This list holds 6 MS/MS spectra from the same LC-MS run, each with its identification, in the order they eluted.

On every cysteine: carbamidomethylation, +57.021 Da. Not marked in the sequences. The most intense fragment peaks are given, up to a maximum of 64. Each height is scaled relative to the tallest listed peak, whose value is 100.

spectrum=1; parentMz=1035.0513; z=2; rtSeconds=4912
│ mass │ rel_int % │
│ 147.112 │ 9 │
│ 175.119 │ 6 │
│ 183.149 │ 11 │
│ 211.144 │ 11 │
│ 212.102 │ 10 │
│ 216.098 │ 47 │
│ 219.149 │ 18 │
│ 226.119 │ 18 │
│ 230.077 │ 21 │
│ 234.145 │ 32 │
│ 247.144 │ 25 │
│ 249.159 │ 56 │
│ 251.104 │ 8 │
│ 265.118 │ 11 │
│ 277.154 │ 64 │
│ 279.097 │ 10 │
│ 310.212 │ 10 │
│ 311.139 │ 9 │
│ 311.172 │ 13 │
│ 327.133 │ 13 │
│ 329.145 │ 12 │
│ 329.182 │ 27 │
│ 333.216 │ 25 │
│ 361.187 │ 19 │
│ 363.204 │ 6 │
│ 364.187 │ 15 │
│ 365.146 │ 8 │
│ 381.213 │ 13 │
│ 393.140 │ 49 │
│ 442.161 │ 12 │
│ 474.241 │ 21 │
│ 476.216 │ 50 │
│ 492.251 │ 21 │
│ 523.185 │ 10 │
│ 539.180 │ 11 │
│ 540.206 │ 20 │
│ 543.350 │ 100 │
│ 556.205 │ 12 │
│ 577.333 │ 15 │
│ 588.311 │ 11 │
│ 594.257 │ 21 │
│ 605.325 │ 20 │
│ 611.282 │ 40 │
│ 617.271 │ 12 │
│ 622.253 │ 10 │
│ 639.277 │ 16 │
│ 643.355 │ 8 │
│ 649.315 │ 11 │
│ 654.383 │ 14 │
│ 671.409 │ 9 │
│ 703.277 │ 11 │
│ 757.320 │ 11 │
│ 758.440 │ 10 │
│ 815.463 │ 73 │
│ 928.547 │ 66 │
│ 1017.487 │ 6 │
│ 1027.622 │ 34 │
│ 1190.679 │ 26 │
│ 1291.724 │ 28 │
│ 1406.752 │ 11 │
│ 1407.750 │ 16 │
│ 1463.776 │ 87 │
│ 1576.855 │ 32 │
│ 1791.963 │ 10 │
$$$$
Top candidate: YLSQIGDTYVLGSQPIVSK selected as M+1
Est. probability: 0.99
Chemical formula: C94H150N22O30 | Theoretical neutral mass: 2067.0888 Da | Bond coverage: 16 of 18 | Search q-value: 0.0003 | Taxon: Giardia intestinalis
Ions assigned:
y5: 543.350
y14: 1463.776
y8: 815.463
y9: 928.547
b2: 277.154
a2: 249.159
SQ internal: 216.098
y10: 1027.622
y2: 234.145
y15: 1576.855
y12: 1291.724
LSQ internal: 329.182
y11: 1190.679
y3: 333.216
b5: 605.325
QP internal: 226.119
y13 iso1: 1407.750
b3: 364.187
a5: 577.333
y6-NH3: 654.383
LSQ-H2O internal: 311.172
TY internal: 265.118
y13: 1406.752
PI internal: 211.144
PI-CO internal: 183.149
y7: 758.440
y17: 1791.963
PIV internal: 310.212
y6: 671.409
y1: 147.112

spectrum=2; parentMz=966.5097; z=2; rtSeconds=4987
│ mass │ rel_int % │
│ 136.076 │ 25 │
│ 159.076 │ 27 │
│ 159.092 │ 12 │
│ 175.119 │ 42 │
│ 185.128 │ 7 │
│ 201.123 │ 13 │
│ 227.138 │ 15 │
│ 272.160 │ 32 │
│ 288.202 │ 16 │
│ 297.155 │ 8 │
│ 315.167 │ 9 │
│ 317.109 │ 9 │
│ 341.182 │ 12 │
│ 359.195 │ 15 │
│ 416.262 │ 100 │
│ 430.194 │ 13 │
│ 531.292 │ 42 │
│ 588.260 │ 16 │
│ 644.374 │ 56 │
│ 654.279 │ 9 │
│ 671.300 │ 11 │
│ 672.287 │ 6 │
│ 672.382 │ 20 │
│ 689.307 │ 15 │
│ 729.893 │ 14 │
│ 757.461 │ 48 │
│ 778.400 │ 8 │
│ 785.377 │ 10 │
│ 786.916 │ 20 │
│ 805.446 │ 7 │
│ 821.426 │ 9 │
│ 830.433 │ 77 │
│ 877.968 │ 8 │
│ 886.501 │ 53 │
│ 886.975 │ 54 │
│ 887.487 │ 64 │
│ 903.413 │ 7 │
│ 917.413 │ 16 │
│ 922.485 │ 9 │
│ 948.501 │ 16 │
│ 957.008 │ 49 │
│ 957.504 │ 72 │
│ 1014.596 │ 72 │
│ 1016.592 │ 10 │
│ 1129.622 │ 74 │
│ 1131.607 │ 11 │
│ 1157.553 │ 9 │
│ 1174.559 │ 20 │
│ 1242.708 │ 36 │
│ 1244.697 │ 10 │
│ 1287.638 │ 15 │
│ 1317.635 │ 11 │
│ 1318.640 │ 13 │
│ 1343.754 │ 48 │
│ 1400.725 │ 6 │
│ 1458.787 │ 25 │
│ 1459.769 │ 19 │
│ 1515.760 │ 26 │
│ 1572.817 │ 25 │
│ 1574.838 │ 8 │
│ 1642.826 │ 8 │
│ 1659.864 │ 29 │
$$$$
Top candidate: SALSNDTLDKEILDQIR selected as M+1
Est. probability: 0.99
Chemical formula: C81H139N23O31 | Theoretical neutral mass: 1930.0007 Da | Bond coverage: 16 of 16 | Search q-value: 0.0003 | Taxon: Giardia intestinalis
Ions assigned:
y3: 416.262
y14 2+: 830.433
y9: 1129.622
prec-NH3 2+: 957.504
y8: 1014.596
y5: 644.374
y15 2+: 886.975
y7: 886.501
prec-H2O 2+: 957.008
y11: 1343.754
y6: 757.461
y4: 531.292
y1: 175.119
y10: 1242.708
b3: 272.160
y14: 1659.864
b2: 159.076
b14: 1515.760
y12: 1458.787
y13: 1572.817
y13 2+: 786.916
y11 2+: 672.382
b11: 1174.559
b6: 588.260
b9: 917.413
y2: 288.202
b12: 1287.638
b4: 359.195
b7: 689.307
y12 2+: 729.893
LS internal: 201.123
LSND internal: 430.194
b4-H2O: 341.182
b7-H2O: 671.300
b8-NH3: 785.377
y14-H2O 2+: 821.426
y16 2+: 922.485
SND internal: 317.109
LSN internal: 315.167
y15-H2O 2+: 877.968
LSN-H2O internal: 297.155
y14-NH3: 1642.826
y13-NH3 2+: 778.400
AL internal: 185.128
b13: 1400.725
b7-NH3: 672.287

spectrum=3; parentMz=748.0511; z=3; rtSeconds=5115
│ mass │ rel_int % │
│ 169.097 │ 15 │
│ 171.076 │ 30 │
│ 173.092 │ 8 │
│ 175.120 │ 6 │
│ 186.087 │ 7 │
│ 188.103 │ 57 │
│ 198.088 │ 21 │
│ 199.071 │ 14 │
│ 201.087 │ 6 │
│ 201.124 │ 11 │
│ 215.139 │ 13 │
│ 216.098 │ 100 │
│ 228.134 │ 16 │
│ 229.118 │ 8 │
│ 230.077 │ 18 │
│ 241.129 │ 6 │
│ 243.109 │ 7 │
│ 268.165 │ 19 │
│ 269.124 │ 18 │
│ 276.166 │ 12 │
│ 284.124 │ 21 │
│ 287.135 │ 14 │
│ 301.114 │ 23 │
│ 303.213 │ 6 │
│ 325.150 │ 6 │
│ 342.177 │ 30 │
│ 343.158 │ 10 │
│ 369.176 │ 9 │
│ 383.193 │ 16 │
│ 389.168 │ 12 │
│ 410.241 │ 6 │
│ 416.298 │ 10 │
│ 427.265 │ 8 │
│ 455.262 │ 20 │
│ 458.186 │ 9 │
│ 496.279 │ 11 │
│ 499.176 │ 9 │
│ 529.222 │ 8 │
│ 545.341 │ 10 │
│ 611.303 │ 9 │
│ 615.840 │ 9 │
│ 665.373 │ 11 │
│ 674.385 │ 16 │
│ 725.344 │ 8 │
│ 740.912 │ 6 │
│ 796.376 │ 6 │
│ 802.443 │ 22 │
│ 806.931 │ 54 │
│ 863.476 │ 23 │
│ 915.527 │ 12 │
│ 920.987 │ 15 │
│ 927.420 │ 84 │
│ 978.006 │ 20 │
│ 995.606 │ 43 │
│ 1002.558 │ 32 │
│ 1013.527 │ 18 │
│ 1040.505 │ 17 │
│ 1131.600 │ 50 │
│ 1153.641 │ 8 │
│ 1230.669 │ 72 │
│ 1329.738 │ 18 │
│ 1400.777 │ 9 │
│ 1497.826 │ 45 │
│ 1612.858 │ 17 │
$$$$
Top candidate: NTANDIDPAVVESLQEELRK selected as M+1
Est. probability: 0.99
Chemical formula: C94H157N27O36 | Theoretical neutral mass: 2240.1285 Da | Bond coverage: 17 of 19 | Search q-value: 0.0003
Ions assigned:
b2: 216.098
y10: 1230.669
a2: 188.103
y14 2+: 806.931
y9: 1131.600
y13: 1497.826
y8: 1002.558
AND internal: 301.114
y15 2+: 863.476
y6: 802.443
b2-H2O: 198.088
DPA internal: 284.124
y17 2+: 978.006
PAV internal: 268.165
y18 2+: 1013.527
y11: 1329.738
ND internal: 230.077
b3-H2O: 269.124
y14: 1612.858
y5: 674.385
DPAV internal: 383.193
PA internal: 169.097
y16 2+: 920.987
b3: 287.135
b2-NH3: 199.071
y7: 915.527
y11 2+: 665.373
PAVVE internal: 496.279
SL internal: 201.124
y3: 416.298
y4: 545.341
y10 2+: 615.840
NDID internal: 458.186
b5-NH3: 499.176
y12: 1400.777
TA internal: 173.092
DI internal: 229.118
AN internal: 186.087
y2: 303.213
y13-NH3 2+: 740.912

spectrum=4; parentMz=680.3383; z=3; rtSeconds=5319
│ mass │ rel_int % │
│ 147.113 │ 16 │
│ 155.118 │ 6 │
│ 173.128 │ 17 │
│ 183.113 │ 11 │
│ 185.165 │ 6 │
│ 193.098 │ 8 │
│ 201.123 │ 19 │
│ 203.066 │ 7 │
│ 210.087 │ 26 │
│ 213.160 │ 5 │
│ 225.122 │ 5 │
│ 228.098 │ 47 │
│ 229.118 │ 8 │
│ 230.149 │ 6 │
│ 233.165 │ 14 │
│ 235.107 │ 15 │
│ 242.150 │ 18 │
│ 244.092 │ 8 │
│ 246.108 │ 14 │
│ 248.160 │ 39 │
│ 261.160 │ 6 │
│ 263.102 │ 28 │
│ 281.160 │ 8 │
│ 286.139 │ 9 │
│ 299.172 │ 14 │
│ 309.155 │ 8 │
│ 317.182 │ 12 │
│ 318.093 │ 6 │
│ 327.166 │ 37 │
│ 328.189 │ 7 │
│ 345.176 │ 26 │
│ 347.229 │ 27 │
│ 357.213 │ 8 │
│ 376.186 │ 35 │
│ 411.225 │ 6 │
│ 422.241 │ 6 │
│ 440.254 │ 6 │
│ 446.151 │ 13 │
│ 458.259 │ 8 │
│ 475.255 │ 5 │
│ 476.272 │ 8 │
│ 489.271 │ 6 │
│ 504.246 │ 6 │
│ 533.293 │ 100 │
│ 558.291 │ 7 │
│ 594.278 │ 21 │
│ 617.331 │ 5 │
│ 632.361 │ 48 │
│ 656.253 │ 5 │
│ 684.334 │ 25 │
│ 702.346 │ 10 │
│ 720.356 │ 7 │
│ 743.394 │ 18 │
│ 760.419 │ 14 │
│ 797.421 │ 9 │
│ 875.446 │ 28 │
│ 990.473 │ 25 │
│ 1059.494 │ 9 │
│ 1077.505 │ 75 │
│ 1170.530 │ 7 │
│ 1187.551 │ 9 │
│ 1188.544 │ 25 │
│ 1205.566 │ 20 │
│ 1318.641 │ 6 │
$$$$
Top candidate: GSTVIDFLQSDDQVGEVTK selected as M+1
Est. probability: 0.99
Chemical formula: C87H140N22O34 | Theoretical neutral mass: 2036.9902 Da | Bond coverage: 15 of 18 | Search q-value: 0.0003 | Taxon: Giardia intestinalis
Ions assigned:
y5: 533.293
y10: 1077.505
y6: 632.361
b3-H2O: 228.098
y2: 248.160
b4-H2O: 327.166
IDF internal: 376.186
DF internal: 263.102
y8: 875.446
y3: 347.229
b4: 345.176
y11-NH3: 1188.544
y9: 990.473
y11-H2O 2+: 594.278
y11: 1205.566
TV internal: 201.123
y7-NH3: 743.394
LQ internal: 242.150
TV-CO internal: 173.128
y1: 147.113
DF-CO internal: 235.107
y7: 760.419
b3: 246.108
FL-CO internal: 233.165
QSDD internal: 446.151
a4: 317.182
TV-H2O internal: 183.113
b7-H2O: 702.346
y10-H2O: 1059.494
VGE internal: 286.139
y11-H2O: 1187.551
y4: 476.272
b5: 458.259
DQ internal: 244.092
ID internal: 229.118
b7: 720.356
SD internal: 203.066
VID internal: 328.189
y2-H2O: 230.149
b5-H2O: 440.254
SDD internal: 318.093
FL internal: 261.160
y12: 1318.641
VI-CO internal: 185.165
IDFL internal: 489.271
DFLQ internal: 504.246
VIDF internal: 475.255
VI internal: 213.160

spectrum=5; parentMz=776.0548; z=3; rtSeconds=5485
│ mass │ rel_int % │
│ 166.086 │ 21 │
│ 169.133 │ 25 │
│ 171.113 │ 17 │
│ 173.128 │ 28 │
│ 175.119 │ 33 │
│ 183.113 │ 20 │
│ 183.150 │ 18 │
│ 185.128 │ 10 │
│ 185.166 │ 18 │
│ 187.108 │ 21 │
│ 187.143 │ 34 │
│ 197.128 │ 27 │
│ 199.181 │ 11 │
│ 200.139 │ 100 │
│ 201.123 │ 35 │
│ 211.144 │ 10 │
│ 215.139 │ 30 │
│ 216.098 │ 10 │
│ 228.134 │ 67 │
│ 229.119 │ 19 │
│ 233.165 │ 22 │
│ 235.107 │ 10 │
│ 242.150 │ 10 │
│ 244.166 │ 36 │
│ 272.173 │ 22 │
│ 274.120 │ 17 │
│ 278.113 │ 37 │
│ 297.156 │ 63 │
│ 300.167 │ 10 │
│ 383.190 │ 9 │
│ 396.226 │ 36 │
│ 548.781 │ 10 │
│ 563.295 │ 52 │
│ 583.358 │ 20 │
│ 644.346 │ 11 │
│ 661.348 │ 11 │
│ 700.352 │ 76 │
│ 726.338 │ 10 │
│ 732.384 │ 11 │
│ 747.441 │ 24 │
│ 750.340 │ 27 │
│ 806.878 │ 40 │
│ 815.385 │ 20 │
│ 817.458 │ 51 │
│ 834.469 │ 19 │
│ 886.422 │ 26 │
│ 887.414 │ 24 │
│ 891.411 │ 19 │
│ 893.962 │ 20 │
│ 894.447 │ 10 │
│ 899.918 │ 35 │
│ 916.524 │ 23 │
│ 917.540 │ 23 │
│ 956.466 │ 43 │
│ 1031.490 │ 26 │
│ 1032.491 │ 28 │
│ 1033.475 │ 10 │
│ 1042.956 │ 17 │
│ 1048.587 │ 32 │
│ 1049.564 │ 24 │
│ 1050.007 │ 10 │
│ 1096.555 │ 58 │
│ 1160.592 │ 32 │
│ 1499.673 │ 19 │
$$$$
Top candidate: NLSVLWLCENPIADHPQYR selected as M+1
Est. probability: 0.99
Chemical formula: C104H157N29O30S | Theoretical neutral mass: 2324.1372 Da | Bond coverage: 11 of 18 | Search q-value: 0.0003 | Taxon: Giardia intestinalis
Ions assigned:
a2: 200.139
y5: 700.352
b2: 228.134
b3-H2O: 297.156
y9: 1096.555
y4: 563.295
y15 2+: 956.466
y13 2+: 806.878
b4-H2O: 396.226
y14 2+: 899.918
LS internal: 201.123
y1: 175.119
LS-CO internal: 173.128
y12 2+: 750.340
y7: 886.422
SV internal: 187.108
LS-H2O internal: 183.113
y6: 815.385
y14-NH3 2+: 891.411
y12: 1499.673
PI-CO internal: 183.150
LC internal: 274.120
IA internal: 185.128
y9 2+: 548.781
PI internal: 211.144

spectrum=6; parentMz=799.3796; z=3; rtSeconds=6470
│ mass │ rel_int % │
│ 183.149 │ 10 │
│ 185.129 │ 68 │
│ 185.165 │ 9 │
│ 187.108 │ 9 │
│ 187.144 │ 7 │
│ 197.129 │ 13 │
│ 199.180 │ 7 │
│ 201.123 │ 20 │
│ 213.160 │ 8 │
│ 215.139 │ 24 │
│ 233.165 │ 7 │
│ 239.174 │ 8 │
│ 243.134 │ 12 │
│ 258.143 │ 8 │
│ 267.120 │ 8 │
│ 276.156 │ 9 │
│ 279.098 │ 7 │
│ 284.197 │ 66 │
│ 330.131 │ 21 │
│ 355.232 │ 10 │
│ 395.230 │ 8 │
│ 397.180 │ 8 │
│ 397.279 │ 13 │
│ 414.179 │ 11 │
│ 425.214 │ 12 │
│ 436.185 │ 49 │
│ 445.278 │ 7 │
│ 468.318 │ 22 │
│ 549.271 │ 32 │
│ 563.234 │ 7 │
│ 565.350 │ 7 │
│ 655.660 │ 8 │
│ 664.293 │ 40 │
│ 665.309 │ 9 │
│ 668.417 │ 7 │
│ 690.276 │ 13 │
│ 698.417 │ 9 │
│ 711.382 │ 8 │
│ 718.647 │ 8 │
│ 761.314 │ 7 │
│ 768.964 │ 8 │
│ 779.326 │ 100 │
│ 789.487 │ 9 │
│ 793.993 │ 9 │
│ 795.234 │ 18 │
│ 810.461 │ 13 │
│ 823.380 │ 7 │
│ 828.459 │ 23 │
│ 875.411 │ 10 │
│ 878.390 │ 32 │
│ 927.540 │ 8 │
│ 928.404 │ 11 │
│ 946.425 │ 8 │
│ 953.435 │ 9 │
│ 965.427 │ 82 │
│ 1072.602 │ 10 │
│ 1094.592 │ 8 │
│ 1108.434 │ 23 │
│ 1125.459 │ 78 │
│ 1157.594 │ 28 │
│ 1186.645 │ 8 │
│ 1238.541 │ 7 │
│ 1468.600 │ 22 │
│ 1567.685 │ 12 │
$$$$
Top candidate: ALVIACTVVDDICSVDDLCEK selected as M+1
Est. probability: 0.99
Chemical formula: C99H167N25O37S3 | Theoretical neutral mass: 2394.1117 Da | Bond coverage: 15 of 20 | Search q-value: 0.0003 | Taxon: Giardia intestinalis
Ions assigned:
y6: 779.326
y8: 965.427
y9: 1125.459
b2: 185.129
b3: 284.197
y3: 436.185
y5: 664.293
y4: 549.271
y7: 878.390
b11: 1157.594
y9-NH3: 1108.434
b8: 828.459
y12: 1468.600
b5: 468.318
VDD internal: 330.131
TV internal: 201.123
b8-H2O: 810.461
b4: 397.279
y13: 1567.685
y2: 276.156
SV internal: 187.108
LV-CO internal: 185.165
y2-H2O: 258.143
LV internal: 213.160
b9: 927.540
b7-H2O: 711.382
y9 2+: 563.234
y6-H2O: 761.314
y10: 1238.541

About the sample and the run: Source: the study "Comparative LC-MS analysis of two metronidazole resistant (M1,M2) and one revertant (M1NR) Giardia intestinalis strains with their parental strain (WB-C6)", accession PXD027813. Organism of origin: Giardia lamblia ATCC 50803. Proteomic comparison of two UV-mutagenesis-derived, in vitro selected metronidazole-resistant Giardia intestinalis lines (M1, M2) and a spontaneous sensitive revertant (M1NR) with their parental line WB-C6, to find changes underlying metronidazole resistance. Four replicates per line were grown without metronidazole; M1 was also grown with 20 µM metronidazole. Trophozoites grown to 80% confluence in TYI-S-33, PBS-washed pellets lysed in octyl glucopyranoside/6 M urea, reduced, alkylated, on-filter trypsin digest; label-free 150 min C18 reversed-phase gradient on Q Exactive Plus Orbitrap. Sample conditions: material: trophozoite cells; medium: TYI-S-33; strain: WB-C6; genotype: parental, metronidazole sensitive. Enzymatic digestion was performed using trypsin. MS instrument: Q Exactive Plus | fragmentation: HCD.